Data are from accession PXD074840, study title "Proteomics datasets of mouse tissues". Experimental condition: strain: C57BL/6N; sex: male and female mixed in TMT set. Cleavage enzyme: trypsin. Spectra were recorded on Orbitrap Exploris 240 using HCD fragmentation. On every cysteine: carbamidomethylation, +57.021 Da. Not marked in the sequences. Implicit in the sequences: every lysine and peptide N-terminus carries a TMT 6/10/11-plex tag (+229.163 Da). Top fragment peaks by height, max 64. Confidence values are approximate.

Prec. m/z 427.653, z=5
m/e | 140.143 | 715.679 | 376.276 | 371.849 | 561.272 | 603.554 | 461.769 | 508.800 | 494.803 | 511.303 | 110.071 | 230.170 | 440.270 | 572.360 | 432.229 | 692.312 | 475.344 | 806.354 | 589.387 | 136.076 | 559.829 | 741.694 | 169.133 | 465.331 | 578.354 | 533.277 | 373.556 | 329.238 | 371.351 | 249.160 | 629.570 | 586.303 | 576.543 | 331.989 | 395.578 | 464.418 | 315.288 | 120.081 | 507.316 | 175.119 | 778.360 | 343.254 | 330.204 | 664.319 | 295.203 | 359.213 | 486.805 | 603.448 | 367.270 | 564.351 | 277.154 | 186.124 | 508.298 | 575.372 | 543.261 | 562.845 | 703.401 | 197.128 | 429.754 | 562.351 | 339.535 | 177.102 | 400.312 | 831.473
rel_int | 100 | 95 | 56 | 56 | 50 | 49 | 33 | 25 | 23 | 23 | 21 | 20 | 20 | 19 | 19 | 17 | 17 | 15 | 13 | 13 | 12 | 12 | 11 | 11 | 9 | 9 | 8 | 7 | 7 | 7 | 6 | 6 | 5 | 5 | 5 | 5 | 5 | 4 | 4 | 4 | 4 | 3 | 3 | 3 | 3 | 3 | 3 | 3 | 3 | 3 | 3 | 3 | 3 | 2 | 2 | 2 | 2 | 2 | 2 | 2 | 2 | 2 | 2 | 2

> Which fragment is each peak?
175.119: y1 +R; 295.203: y3^2 +GK; 461.769: y6^2 +GFE; 511.303: y7^2 +V; 559.829: y8^2 +P; 373.556: y8^3; 359.213: b1 +E; 440.270: b3^2 +YK; 508.800: b4^2 +H; 339.535: b4^3; 110.071: Imm-H; 120.081: Imm-F; 136.076: Imm-Y; 230.170: tag ion

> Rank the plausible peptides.
EYKHPVGFEGKR (confidence 0.99)

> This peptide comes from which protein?
Dimethylaniline monooxygenase [N-oxide-forming] 2 (Fmo2, Q8K2I3), residues 175 to 186.

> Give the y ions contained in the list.
y1, y3, y6, y7 and y8.